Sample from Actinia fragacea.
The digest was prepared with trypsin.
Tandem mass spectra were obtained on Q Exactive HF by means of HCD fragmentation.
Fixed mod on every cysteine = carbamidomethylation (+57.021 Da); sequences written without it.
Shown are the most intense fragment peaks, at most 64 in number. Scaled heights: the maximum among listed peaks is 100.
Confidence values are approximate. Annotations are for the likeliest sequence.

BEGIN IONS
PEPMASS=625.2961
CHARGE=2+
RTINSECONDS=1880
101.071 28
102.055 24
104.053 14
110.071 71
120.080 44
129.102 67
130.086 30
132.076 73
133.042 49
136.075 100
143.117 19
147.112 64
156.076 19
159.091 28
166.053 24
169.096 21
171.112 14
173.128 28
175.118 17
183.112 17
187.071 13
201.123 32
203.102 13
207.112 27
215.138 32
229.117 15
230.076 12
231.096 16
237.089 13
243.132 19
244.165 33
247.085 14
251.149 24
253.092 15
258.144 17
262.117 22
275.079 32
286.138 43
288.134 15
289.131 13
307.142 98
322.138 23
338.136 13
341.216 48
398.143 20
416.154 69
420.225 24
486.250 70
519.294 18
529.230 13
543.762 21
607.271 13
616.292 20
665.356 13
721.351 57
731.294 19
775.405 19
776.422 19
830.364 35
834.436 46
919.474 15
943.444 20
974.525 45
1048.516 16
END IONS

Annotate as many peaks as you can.
mz,ion
110.07,immonium H
129.10,y1-H2O
130.09,y1-NH3
133.04,immonium C(cam)
136.08,immonium Y
147.11,y1
173.13,internal-LS-CO
183.11,internal-LS-H2O
201.12,internal-LS
251.15,internal-HL
253.09,internal-DH
289.13,y2-H2O
307.14,y2
398.14,b3-H2O
416.15,b3
420.23,y3
486.25,y8++
519.29,y4
543.76,y9++
616.29,parent-H2O++
721.35,y6
731.29,b6
830.36,b7
834.44,y7
943.44,b8

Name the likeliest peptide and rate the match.
YDHLSDVLCK, 99%

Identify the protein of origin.
Radial spoke head protein 4 homolog A-like (LOC116306971, A0A6P8J0G5, Actinia tenebrosa), residues 24 to 33.